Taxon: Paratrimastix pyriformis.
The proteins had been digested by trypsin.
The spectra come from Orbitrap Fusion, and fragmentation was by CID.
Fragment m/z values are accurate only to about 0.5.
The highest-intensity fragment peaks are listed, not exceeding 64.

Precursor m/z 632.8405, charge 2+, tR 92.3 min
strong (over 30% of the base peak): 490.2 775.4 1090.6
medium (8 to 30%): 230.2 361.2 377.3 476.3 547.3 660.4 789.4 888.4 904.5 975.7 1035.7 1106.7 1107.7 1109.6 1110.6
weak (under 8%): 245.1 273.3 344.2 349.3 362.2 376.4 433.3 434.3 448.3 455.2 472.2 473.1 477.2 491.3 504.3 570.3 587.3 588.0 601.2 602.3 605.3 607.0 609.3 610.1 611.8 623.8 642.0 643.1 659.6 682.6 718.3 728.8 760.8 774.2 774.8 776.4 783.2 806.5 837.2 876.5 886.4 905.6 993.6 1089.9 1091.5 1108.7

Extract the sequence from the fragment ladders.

The precursor ion (m/z 632.8405, charge 2+) has a neutral mass of 1263.666 Da.

y ladder as read from the C-terminus, with water plus a proton (19.018) as the base:
y 361.2: +342.2 = a mass that would fit R + W
y 490.2: +129.0 = E
y 605.3: +115.1 = D
y 718.3: +113.0 = L/I
y 789.4: +71.1 = A
y 888.4: +99.0 = V
Going from the last y ion to the whole peptide (MH+): 376.3 = F with the terminal +229.16

b series, N-terminal residue first, counted from a proton (1.007):
b1 377.3: +376.3 = F with the terminal +229.16
b2 476.3: +99.0 = V
b3 547.3: +71.0 = A
b4 660.4: +113.1 = L/I
b5 775.4: +115.0 = D
b6 904.5: +129.1 = E
b7 975.7: +71.2 = A
b8 1090.6: +114.9 = D
From: last b ion; to: whole peptide (MH+ - H2O); difference: 156.1 = R

The matching sequence is (tmt)-FVALDEADR, which has a calculated mass of 1263.666 Da. Caveat: nothing in these steps tells L from I.

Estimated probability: 0.99
Annotation: [(775.4, "b5"), (490.2, "y4"), (1090.6, "b8"), (904.5, "b6"), (361.2, "y3"), (377.3, "b1"), (888.4, "y8"), (547.3, "b3"), (476.3, "b2"), (789.4, "y7"), (660.4, "b4"), (975.7, "b7"), (623.8, "p-H2O^2"), (776.4, "b5+i"), (472.2, "y4-H2O"), (718.3, "y6"), (491.3, "y4+i"), (605.3, "y5"), (1091.5, "b8+i"), (349.3, "a1"), (448.3, "a2"), (876.5, "a6"), (905.6, "b6+i"), (362.2, "y3+i"), (477.2, "b2+i")]